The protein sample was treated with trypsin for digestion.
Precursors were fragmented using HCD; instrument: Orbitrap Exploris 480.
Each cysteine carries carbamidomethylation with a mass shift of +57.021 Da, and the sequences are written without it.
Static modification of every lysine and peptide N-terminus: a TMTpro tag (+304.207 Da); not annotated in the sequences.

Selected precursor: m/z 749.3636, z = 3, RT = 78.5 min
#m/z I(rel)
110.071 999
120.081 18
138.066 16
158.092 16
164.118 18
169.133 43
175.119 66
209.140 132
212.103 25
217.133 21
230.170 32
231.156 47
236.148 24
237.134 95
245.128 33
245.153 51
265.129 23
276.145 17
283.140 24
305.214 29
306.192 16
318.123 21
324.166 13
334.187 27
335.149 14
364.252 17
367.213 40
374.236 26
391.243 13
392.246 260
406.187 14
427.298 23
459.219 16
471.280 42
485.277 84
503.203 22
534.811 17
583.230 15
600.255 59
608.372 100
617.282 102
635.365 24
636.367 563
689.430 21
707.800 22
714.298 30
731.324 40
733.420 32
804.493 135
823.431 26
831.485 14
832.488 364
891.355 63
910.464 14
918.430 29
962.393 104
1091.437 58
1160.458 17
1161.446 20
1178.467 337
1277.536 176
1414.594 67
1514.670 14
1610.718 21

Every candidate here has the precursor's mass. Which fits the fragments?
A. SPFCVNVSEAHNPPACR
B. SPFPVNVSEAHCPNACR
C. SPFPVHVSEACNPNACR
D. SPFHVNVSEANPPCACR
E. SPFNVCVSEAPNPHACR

SPFPVHVSEACNPNACR, labeled C.

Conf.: confident
Marked peaks:
* 110.071 = imm H
* 120.081 = imm F
* 158.092 = y_1-NH3
* 175.119 = y_1
* 209.140 = internal VH-CO
* 212.103 = internal NP
* 217.133 = internal PF-CO
* 237.134 = internal VH
* 245.128 = internal PF
* 283.140 = internal PNA
* 305.214 = intact tag
* 318.123 = y_2-NH3
* 324.166 = internal HVS
* 334.187 = internal PVH
* 335.149 = y_2
* 364.252 = a_1
* 392.246 = b_1
* 406.187 = y_3
* 485.277 = b_6^2+
* 503.203 = y_4-NH3
* 534.811 = b_7^2+
* 600.255 = y_5-NH3
* 608.372 = a_3
* 617.282 = y_5
* 636.367 = b_3
* 707.800 = y_12^2+
* 714.298 = y_6-NH3
* 731.324 = y_6
* 733.420 = b_4
* 804.493 = a_5
* 832.488 = b_5
* 891.355 = y_7
* 962.393 = y_8
* 1091.437 = y_9
* 1160.458 = y_10-H2O
* 1161.446 = y_10-NH3
* 1178.467 = y_10
* 1277.536 = y_11
* 1414.594 = y_12
* 1610.718 = y_14